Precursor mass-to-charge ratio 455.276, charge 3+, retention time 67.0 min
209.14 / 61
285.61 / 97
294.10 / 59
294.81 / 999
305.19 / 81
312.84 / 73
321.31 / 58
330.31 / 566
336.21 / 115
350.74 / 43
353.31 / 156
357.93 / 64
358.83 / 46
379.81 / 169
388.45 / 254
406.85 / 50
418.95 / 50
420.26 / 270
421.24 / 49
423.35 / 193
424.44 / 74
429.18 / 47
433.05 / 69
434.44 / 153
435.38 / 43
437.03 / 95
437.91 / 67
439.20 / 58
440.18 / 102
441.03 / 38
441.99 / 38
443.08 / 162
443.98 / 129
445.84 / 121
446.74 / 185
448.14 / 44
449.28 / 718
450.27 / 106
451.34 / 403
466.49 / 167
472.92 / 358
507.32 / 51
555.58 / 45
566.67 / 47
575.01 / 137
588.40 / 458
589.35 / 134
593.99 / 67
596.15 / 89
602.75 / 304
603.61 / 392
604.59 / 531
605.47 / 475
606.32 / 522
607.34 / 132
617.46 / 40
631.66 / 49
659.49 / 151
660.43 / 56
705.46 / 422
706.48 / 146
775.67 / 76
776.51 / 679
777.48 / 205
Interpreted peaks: y_1 at 451.34, y_2 at 588.40, y_2(2+) at 294.81, y_3 at 659.49, y_3(2+) at 330.31, y_6(2+) at 472.92, b_1 at 420.26, b_2 at 507.32, b_3 at 606.32, b_4 at 705.46, b_4(2+) at 353.31, b_5 at 776.51, y_4(2+) or b_5-H2O(2+) at 379.81, parent-H2O(3+) at 449.28, b_1 isotope at 421.24, y_2 isotope at 589.35, b_3 isotope at 607.34, y_3 isotope at 660.43, b_4 isotope at 706.48, b_5 isotope at 777.48
Hits:
1) [+304.2071]-DSVVAHK[+304.2071] - very high, 99%
Formula: C48[13C]14H104N12[15N]4O17; Theoretical neutral mass: 1362.8116 Da; Share of listed intensity explained: 56%; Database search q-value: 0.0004; From protein: E3 ubiquitin-protein ligase ZFP91 (ZFP91, Q96JP5); Residues: 443-449; Taxon: Homo sapiens

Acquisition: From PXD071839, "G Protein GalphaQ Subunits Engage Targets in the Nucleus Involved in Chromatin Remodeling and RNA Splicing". Origin (species): Homo sapiens. Conditions of this sample: strain: HEK293A; material: cells; extract: streptavidin pulldown of biotinylated proteins; multiplexed conditions: Galphaq(Q209L)-TurboID, Galphaq(wild type)-TurboID, TurboID-CaaX control. Digested with trypsin. Fragment spectra were generated by CID and measured on Orbitrap Fusion. Fragments were measured at unit resolution, so match them within 0.5 m/z.